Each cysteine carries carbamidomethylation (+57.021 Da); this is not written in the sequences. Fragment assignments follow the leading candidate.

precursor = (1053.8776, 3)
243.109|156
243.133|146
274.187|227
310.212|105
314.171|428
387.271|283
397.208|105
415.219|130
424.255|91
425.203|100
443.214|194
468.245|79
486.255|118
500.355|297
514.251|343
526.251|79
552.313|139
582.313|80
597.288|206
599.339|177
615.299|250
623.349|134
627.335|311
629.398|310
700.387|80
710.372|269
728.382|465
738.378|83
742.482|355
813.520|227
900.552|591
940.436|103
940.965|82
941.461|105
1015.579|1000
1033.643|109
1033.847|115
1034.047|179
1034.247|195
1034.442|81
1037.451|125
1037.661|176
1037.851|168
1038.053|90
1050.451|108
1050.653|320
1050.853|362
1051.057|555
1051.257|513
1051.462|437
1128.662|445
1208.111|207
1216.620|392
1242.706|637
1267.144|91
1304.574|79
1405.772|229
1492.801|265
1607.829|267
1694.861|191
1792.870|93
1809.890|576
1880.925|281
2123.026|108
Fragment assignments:
y(2) +VR: 274.187
y(3) +L: 387.271
y(4) +L: 500.355
y(5) +E: 629.398
y(6) +L: 742.482
y(7) +A: 813.520
y(8) +S: 900.552
y(9) +D: 1015.579
y(10) +L: 1128.662
y(11) +N: 1242.706
y(12) +Y: 1405.772
y(13) +S: 1492.801
y(14) +D: 1607.829
y(15) +S: 1694.861
y(16) +N(+0.98): 1809.890
y(17) +A: 1880.925
y(17)++: 940.965
y(19) +NQ: 2123.026
y(22)++ +PIV: 1216.620
y(23)++ +T: 1267.144
b(3) +AEL: 314.171
b(4) +E: 443.214
b(5) +A: 514.251
b(6) +L: 627.335
b(7) +T: 728.382
y(16)-NH3: 1792.870
y(22)-NH3++: 1208.111
b(4)-H2O: 425.203
b(7)-H2O: 710.372
a(4): 415.219
a(5): 486.255
a(6): 599.339
a(7): 700.387
internal NQ: 243.109
internal EL: 243.133
internal PIV: 310.212
internal PIVN: 424.255
internal PIVNQ: 552.313
internal PIVNQA: 623.349
y(17)++ isotope: 941.461
Peptide call: AELEALTPIVNQAN(+0.98)SDSYNLDSALELLVR
Certainty: 0.95
Theoretical neutral mass: 3158.5983 Da | Share of listed intensity explained: 70% | Cleavages seen: 22 of 28 | Order not shown by the fragments: A1-L3, P8-V10, N11-Q12, V28-R29

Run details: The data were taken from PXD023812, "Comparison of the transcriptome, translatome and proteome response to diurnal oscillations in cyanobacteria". The biological source of the sample is Synechocystis sp. PCC 6803 substr. GT-I. The sample: strain: PCC 6803 substrain GT-I; material: cells; medium: BG-11; setting: turbidostat photobioreactor, artificial day-night light regime, 7% CO2. Proteolytic enzyme: trypsin. Fragment spectra were generated by HCD and measured on Q Exactive HF.